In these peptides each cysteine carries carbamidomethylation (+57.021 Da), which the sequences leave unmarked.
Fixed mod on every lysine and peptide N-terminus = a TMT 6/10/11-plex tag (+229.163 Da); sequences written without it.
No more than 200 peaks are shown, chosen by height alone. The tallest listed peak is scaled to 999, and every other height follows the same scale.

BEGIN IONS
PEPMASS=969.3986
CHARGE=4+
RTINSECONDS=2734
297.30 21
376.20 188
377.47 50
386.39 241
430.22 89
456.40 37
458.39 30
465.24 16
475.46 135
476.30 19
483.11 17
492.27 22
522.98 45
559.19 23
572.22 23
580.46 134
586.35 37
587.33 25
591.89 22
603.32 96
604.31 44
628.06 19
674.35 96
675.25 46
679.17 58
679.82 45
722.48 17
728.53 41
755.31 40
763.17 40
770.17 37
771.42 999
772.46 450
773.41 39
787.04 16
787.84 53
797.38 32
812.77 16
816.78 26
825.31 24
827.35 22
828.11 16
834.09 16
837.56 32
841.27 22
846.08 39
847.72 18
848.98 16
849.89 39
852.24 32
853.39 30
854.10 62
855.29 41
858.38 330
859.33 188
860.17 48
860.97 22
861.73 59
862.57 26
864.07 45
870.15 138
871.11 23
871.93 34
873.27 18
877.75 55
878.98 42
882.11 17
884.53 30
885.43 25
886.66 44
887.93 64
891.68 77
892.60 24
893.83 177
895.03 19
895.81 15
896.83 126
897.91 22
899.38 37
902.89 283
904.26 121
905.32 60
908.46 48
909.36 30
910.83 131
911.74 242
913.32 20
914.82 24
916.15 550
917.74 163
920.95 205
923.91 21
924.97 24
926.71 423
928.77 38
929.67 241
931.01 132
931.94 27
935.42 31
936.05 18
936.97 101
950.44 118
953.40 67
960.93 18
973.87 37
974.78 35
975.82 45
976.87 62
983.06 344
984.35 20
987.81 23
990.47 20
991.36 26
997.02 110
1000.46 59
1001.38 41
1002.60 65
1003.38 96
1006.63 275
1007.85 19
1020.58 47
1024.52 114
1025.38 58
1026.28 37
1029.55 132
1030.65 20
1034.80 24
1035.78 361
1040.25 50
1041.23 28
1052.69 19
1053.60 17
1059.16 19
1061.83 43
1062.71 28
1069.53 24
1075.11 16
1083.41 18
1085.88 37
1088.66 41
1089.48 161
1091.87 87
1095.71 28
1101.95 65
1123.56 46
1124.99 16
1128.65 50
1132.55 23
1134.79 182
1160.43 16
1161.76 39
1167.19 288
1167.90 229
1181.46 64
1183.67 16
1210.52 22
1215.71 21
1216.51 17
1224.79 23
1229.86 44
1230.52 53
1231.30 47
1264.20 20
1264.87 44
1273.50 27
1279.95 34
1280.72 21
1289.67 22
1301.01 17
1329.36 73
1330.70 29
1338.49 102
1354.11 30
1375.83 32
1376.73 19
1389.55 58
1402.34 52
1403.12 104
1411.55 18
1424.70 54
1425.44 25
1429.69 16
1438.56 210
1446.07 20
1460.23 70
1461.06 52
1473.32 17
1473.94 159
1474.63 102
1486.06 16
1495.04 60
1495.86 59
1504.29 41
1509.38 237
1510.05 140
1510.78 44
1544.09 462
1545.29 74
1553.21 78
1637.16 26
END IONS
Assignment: no confident match
Measured neutral mass: 3873.565 Da

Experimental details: Sample organism: Homo sapiens. Recorded for this sample: strain: HEK293T; material: cells; extract: phosphopeptide enrichment (Fe-NTA); fraction: 2. The proteins were cleaved with trypsin. Instrument: Orbitrap Fusion Lumos, CID. Fragments were measured at unit resolution, so match them within 0.5 m/z.